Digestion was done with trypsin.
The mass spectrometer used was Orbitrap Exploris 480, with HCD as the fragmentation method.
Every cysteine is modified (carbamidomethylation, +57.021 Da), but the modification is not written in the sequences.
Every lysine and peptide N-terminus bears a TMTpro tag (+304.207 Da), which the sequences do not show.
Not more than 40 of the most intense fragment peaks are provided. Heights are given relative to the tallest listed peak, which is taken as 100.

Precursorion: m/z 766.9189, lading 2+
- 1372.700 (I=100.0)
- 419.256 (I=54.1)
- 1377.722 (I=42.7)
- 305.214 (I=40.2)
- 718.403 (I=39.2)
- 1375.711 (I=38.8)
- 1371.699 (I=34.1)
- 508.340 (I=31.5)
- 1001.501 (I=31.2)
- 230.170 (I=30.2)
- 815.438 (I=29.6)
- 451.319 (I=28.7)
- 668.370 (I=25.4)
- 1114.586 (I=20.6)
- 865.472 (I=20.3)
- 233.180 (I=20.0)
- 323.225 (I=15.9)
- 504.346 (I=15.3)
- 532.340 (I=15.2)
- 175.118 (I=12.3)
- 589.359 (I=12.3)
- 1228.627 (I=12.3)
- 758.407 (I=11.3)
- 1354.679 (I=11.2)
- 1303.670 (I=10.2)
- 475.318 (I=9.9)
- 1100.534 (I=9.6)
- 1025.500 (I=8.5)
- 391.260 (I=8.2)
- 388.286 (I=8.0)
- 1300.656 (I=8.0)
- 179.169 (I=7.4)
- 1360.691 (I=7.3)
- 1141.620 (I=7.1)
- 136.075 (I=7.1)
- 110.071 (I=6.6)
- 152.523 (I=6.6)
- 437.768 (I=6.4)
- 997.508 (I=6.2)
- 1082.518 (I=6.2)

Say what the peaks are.
451.319 -> y1 | 508.340 -> y2 | 668.370 -> y3 | 815.438 -> y4 | 1001.501 -> y6 | 1114.586 -> y7 | 419.256 -> b1 | 532.340 -> b2 | 589.359 -> b3 | 718.403 -> b4 | 865.472 -> b5 | 1025.500 -> b6 | 1082.518 -> b7 | 391.260 -> a1 | 504.346 -> a2 | 997.508 -> a6 | 758.407 -> parent-17(2+) | 305.214 -> cleaved tag

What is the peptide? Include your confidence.
NIGEFCGK
P(correct): 99%
Close rivals: -

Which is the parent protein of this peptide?
Complement C1r subcomponent (C1R, P00736), residues 263 to 270.

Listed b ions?
b1, b2, b3, b4, b5, b6 and b7.

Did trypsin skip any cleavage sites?
No, none.